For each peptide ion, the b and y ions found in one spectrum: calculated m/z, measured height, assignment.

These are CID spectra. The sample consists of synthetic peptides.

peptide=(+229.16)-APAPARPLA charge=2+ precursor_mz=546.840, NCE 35
300.192 10 y3
301.207 43 b1
312.695 2 y6++
396.740 2 y8++
397.248 34 b6++
398.260 12 b2
445.774 5 b7++
456.293 11 y4
469.297 18 b3
502.316 38 b8++
527.330 2 y5
624.383 8 y6
637.387 7 b5
695.420 5 y7
792.473 100 y8
793.488 42 b6

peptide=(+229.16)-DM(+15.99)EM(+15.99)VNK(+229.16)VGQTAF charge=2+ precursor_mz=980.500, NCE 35
345.197 38 b1
621.275 25 b3
669.844 25 b7++
719.378 88 b8++
747.888 38 b9++
808.405 25 y12++
811.918 100 b10++
862.442 88 b11++
867.379 25 b5
897.960 100 b12++
1093.620 38 y8
1339.724 25 y10
1615.802 12 y12

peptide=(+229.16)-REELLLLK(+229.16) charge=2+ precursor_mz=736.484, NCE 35
358.268 1 y4++
376.276 100 y1
386.271 38 b1
435.766 3 b5++
489.360 55 y2
492.308 9 b6++
515.314 26 b2
548.850 9 b7++
602.444 49 y3
644.357 64 b3
715.528 94 y4
757.441 12 b4
828.612 82 y5
870.525 29 b5
957.655 31 y6
983.609 40 b6
1086.697 48 y7
1096.693 63 b7

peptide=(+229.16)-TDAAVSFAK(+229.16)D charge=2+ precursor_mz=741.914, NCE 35
331.218 5 b1
446.245 54 b2
448.258 2 y6++
483.777 3 y7++
491.303 10 y2
517.282 13 b3
519.295 2 y8++
562.340 15 y3
576.809 18 y9++
588.319 29 b4
675.395 75 b9++
687.387 43 b5
709.408 100 y4
774.419 13 b6
796.440 40 y5
895.509 21 y6
921.488 5 b7
966.546 16 y7
992.525 10 b8
1037.583 48 y8
1152.610 10 y9

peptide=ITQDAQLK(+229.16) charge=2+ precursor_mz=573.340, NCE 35
215.139 3 b2
343.198 2 b3
376.276 100 y1
402.245 1 y5++
458.225 15 b4
466.274 56 y6++
489.360 66 y2
516.798 19 y7++
529.262 46 b5
617.418 45 y3
657.320 26 b6
688.456 15 y4
770.404 39 b7
803.482 16 y5
931.541 5 y6

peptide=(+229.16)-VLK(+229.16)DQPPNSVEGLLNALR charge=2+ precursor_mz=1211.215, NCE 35
442.323 3 b2
473.283 3 y4
586.367 6 y5
719.427 2 b9++
756.473 18 y7
799.581 11 b3
833.482 1 b11++
861.993 2 b12++
885.515 4 y8
914.608 100 b4
918.535 6 b13++
975.077 4 b14++
984.584 2 y9
990.557 4 y16++
1032.099 11 b15++
1042.666 32 b5
1047.099 12 y17++
1067.617 4 b16++
1071.616 4 y10
1124.159 7 b17++
1139.719 3 b6
1185.659 2 y11
1282.711 10 y12
1350.815 2 b8
1379.764 41 y13
1437.847 2 b9
1507.823 44 y14
1536.915 2 b10
1622.850 11 y15
1665.958 13 b11
1722.979 2 b12
1836.063 2 b13
1949.147 2 b14
1980.108 3 y16